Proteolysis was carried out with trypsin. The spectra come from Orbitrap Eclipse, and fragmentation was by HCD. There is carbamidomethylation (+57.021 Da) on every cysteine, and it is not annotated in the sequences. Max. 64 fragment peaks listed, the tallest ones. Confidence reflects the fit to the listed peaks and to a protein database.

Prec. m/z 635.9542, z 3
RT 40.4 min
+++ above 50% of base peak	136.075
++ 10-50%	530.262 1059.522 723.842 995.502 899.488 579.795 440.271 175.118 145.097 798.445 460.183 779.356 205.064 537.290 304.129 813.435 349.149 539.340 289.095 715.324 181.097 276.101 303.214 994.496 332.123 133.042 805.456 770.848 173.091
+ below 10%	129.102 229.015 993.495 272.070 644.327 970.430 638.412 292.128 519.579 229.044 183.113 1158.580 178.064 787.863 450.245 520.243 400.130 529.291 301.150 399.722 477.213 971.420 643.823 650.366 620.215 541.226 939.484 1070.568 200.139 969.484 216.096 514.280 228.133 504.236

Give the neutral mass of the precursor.
Mass (neutral) 1904.841 Da, computed as (m/z − 1.00728) × 3.

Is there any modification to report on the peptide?
Yes, record cyclisation to pyroglutamate on the N-terminus.

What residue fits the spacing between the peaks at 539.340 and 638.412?
They sit 99.072 apart, and that matches valine (V) (residue mass 99.068).

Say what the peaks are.
y1 +R: 175.118
y2 +K: 303.214
y3 +H: 440.271
y4 +V: 539.340
y5 +V: 638.412
y6 +C: 798.445
y6++: 399.722
y7 +T: 899.488
y7++: 450.245
y8 +C: 1059.522
y8++: 530.262
y9 +V: 1158.580
y9++: 579.795
y10++ +Q: 643.823
y11++ +C: 723.842
y12++ +Q: 787.863
b3 +[Gln->pyro-Glu]-QGY: 332.123
b4 +Q: 460.183
b5 +C: 620.215
y11-NH3++: 715.324
y12-NH3++: 779.356
a3: 304.129
int. QV-CO: 200.139
int. QV: 228.133
int. QC: 289.095
int. YQ: 292.128
int. GYQ: 349.149
imm C(cam): 133.042
imm Y: 136.075
y10++ isotope: 644.327

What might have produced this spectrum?
[Gln->pyro-Glu]-QGYQCQVCTCVVHKR 99%

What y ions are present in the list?
y1, y2, y3, y4, y5, y6, y7, y8, y9, y10, y11 and y12.

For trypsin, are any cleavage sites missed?
The enzyme failed to cut after K14, giving a count of 1.